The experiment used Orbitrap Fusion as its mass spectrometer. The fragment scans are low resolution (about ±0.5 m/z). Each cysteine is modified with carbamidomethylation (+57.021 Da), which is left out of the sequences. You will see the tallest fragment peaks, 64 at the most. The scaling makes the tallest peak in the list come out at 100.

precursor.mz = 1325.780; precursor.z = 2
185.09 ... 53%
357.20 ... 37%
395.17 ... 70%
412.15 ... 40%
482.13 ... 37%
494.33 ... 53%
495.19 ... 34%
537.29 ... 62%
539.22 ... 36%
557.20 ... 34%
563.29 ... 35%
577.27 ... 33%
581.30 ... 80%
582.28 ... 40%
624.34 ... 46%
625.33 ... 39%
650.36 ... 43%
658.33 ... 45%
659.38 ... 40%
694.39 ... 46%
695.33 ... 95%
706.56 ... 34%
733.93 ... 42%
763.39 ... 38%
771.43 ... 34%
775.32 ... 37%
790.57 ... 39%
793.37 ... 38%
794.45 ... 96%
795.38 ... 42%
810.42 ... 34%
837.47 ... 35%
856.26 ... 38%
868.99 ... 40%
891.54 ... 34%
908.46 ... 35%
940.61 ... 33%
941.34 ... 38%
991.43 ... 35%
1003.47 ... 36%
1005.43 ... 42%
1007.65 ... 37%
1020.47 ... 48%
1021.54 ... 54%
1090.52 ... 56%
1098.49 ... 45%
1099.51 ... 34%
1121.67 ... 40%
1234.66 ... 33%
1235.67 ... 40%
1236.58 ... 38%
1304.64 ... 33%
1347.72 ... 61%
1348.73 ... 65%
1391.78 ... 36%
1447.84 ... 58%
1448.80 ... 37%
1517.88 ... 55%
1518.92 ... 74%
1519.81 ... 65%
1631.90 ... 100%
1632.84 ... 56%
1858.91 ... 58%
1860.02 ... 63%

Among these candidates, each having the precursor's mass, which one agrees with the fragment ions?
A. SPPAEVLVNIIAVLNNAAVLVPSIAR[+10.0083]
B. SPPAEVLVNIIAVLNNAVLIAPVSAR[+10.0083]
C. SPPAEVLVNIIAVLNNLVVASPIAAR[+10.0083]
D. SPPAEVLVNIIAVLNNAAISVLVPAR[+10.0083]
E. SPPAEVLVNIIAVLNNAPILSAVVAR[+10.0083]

Candidate C.

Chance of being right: 0.98
Fragment assignments:
y5+ 537.29
y6+ 624.34
y7+ 695.33
y8+ 794.45
y12+ 1234.66
y13+ 1347.72
y15+ 1517.88
b5+ 482.13
b6+ 581.30
b7+ 694.39
b8+ 793.37
b10+ 1020.47
b6-H2O+ 563.29
y1+ or b2+ 185.09
b6+ 13C 582.28
y8+ 13C 795.38